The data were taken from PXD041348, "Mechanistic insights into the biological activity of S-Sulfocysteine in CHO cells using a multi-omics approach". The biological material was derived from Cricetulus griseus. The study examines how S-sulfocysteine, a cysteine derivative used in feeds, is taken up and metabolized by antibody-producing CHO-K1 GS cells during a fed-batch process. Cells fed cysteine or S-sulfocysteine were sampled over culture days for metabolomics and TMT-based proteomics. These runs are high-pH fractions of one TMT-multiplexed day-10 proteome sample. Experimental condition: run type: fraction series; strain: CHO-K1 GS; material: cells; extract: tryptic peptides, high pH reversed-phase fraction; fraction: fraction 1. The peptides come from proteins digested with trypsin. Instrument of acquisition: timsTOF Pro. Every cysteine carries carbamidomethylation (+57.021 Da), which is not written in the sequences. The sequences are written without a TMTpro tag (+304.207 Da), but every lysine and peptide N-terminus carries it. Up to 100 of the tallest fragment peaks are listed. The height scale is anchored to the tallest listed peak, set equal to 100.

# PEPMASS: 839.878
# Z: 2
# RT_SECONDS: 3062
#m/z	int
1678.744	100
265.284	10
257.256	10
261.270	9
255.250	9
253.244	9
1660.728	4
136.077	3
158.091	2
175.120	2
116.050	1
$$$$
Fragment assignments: 175.120 = y1 +R | 158.091 = y1-NH3 | 1678.744 = precursor | 136.077 = immonium Y
Putative peptide: CVNTEGSYECR, 60%
Measured neutral mass: 1677.741 Da